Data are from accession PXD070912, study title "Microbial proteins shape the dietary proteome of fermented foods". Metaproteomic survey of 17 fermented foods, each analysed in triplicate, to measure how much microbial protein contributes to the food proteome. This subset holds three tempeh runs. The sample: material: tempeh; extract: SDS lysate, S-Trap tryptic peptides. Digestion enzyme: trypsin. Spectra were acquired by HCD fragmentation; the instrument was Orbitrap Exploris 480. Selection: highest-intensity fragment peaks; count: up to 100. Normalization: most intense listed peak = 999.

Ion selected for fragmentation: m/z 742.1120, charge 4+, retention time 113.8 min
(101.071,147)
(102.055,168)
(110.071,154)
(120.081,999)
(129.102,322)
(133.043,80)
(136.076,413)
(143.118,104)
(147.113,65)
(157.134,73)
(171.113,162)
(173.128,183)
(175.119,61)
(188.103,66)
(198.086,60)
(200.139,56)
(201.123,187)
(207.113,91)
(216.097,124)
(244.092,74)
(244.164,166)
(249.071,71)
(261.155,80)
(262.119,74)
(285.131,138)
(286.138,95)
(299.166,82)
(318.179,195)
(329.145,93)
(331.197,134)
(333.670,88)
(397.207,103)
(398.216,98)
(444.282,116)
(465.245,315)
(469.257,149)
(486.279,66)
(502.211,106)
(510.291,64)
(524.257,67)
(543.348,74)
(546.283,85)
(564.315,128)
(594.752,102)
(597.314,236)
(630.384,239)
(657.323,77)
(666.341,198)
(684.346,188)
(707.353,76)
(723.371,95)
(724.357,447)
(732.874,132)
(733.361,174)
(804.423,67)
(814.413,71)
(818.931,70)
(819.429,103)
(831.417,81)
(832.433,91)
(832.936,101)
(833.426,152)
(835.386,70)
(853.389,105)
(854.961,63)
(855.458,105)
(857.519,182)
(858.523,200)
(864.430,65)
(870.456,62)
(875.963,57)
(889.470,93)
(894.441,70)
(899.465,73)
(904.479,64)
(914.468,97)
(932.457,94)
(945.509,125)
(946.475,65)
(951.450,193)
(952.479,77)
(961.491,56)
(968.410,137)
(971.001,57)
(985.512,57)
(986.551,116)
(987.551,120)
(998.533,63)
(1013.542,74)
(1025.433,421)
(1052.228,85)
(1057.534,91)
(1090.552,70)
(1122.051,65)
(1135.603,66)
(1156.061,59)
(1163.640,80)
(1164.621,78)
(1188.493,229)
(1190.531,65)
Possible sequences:
- LGDTDLFAKIEKDFALYGDEC(cam)VFGGGK	99%
Modified residues: carbamidomethylation on C21
Elemental formula: C134H201N31O43S
Theoretical neutral mass: 2964.4215 Da
Error: -0.9 ppm
Matched intensity: 43%
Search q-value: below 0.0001
Order not fixed by the main ion series: T4-D5, L6-K9, I10-A15
Peak assignments: imm F 120.08; y7 724.36; y10 1025.43; imm Y 136.08; y1-H2O 129.10; y5 465.25; y11 1188.49; y4 318.18; y26(3+) 951.45; imm E 102.06; b2 171.11; y9 968.41; y6 564.32; b5 502.21; y8 853.39; a2 143.12; y11(2+) 594.75; b15(2+) 832.94; b3 286.14; y25(3+) 932.46; b16(2+) 889.47; imm C(cam) 133.04; y3 261.16; int(FGG) 262.12; y8-H2O 835.39; y1 147.11; b17(2+) 971.00; b9 961.49
Probably mixed in: HFLAQSFNTNEDIAEKLQSPDDERKQIVTVEGGLSVISPK [z=6] - y2 244.16; y3 331.20; b3 398.22; y4 444.28; b4 469.26; y5 543.35; b5 597.31; y6 630.38; b6 684.35; b7 831.42; y10 986.55